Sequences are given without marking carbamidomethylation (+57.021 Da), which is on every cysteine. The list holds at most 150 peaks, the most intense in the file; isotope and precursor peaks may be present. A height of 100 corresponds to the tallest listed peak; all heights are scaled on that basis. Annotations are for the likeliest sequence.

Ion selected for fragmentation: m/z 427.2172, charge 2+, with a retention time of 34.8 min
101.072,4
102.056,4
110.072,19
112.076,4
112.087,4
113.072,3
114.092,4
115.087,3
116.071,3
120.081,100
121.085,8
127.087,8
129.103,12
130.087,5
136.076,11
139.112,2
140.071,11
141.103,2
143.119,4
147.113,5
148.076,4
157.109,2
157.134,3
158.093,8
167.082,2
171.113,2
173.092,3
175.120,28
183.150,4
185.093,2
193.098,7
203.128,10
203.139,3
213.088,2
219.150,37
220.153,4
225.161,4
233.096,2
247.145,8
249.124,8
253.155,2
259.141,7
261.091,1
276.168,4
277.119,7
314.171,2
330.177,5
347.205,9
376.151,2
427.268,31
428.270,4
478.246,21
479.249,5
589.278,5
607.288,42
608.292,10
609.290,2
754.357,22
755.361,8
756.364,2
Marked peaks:
- y1 +R, 175.120
- y2 +T, 276.168
- y3 +A, 347.205
- y4 +M, 478.246
- y5 +E, 607.288
- y6 +F, 754.357
- b2 +VF, 247.145
- y1-H2O, 157.109
- y1-NH3, 158.093
- y2-NH3, 259.141
- y3-NH3, 330.177
- y5-H2O, 589.278
- a2, 219.150
- int. AT, 173.092
- int. EM-CO, 233.096
- int. FE-CO, 249.124
- int. EM, 261.091
- int. FE, 277.119
- Imm-E, 102.056
- Imm-R-NH3, 112.087
- Imm-F, 120.081
- Imm-F M+1, 121.085
- a2 M+1, 220.153
- y4 M+1, 479.249
- y5 M+1, 608.292
- y5 M+2, 609.290
- y6 M+1, 755.361
- y6 M+2, 756.364
Assignment: VFEMATR - confident
Calculated mass: 852.4164 Da
Precursor mass error: +4.1 ppm
Neutral mass: 852.420 Da
Termini: one end was not made by the enzyme
Stretches of unproven order: none

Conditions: The sample comes from Equus caballus. Sample conditions: material: synovial fluid; extract: ProteoMiner depleted. The digesting enzyme was trypsin. MS used: Q Exactive.